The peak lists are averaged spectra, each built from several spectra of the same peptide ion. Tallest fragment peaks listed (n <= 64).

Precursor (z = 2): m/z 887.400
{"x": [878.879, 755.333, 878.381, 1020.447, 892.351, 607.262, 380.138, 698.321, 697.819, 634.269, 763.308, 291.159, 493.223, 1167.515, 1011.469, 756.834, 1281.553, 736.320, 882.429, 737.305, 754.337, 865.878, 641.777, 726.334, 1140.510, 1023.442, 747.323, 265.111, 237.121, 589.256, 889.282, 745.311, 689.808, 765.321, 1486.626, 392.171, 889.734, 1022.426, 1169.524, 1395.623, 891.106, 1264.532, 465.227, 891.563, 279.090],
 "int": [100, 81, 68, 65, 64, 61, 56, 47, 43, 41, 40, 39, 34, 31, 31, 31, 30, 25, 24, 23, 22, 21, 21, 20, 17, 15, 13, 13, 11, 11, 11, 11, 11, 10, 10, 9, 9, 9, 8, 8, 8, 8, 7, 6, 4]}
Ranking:
1) TYDLNFKEENNDGSK: 99%
Modified residues: none | Molecular formula: C75H112N20O30 | Calculated monoisotopic mass: 1772.7853 Da | Matched intensity: 85% | Residues the ladder does not order: T1-Y2, N10-D12, G13-K15
Ion assignments: [(237.121, "a2"), (265.111, "b2"), (279.090, "YD internal"), (291.159, "y3"), (380.138, "b3"), (392.171, "YDL internal"), (465.227, "a4"), (493.223, "b4"), (589.256, "b5-H2O"), (607.262, "b5"), (634.269, "y6"), (697.819, "y12++"), (698.321, "y12++ M+1"), (726.334, "a6"), (736.320, "b6-H2O"), (737.305, "b6-NH3"), (745.311, "y7-H2O"), (754.337, "b6"), (755.333, "y13++"), (763.308, "y7"), (878.381, "precursor-H2O++"), (878.879, "precursor-NH3++"), (882.429, "b7"), (892.351, "y8"), (1011.469, "b8"), (1020.447, "y9"), (1140.510, "b9"), (1167.515, "y10"), (1264.532, "y11-NH3"), (1281.553, "y11")]

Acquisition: Sample: Zea mays. Fragmentation was done with CID.